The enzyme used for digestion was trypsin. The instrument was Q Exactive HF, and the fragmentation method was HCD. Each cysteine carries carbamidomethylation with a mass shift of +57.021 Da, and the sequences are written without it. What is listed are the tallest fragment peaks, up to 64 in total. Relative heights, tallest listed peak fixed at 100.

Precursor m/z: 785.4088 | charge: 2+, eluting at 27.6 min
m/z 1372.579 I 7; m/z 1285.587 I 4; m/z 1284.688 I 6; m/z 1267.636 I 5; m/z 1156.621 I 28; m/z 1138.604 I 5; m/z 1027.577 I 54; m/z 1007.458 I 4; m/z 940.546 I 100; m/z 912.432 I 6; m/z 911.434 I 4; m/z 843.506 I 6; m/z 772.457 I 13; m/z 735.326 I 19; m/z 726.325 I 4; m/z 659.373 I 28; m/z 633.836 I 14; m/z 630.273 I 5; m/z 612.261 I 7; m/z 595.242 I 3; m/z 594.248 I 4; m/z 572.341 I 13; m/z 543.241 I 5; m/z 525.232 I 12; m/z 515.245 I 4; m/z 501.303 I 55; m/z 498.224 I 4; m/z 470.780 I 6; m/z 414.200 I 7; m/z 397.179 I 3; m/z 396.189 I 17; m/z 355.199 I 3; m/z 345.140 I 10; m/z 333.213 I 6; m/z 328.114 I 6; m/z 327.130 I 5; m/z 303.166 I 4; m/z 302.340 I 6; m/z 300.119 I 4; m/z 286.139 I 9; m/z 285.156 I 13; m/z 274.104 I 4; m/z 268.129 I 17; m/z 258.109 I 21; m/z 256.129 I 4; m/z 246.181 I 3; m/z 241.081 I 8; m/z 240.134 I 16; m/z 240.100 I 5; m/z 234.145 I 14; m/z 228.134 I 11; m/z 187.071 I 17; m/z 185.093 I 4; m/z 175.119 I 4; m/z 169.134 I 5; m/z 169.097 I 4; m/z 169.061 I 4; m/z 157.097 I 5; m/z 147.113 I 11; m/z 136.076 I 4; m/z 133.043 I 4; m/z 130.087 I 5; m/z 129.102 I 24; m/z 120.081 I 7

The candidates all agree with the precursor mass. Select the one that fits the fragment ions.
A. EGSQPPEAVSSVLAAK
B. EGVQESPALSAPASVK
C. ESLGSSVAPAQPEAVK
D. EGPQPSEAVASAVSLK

Chosen: B (EGVQESPALSAPASVK). Number of matched b and y ions: 3 for A, 17 for B, 2 for C and 2 for D.

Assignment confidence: firm
Peak assignments: 940.546 is y10, 501.303 is y5, 1027.577 is y11, 659.373 is y7, 1156.621 is y12, 129.102 is y1-H2O, 258.109 is int QE, 268.129 is b3-H2O, 187.071 is b2, 396.189 is b4-H2O, 240.134 is int APA, 633.836 is y13-H2O++, 572.341 is y6, 285.156 is int GVQ, 772.457 is y8, 525.232 is b5-H2O, 147.113 is y1, 228.134 is int VQ, 345.140 is int QES, 286.139 is b3, 414.200 is b4, 612.261 is b6-H2O, 333.213 is y3, 1284.688 is y13, 470.780 is y10++, 130.087 is y1-NH3, 1138.604 is y12-H2O, 240.100 is int QE-H2O, 327.130 is int QES-H2O, 630.273 is b6, 157.097 is int GV, 543.241 is b5, 169.097 is int PA, 169.061 is b2-H2O, 185.093 is int SP, 515.245 is a5, 256.129 is int SPA, 355.199 is int PASV, 246.181 is y2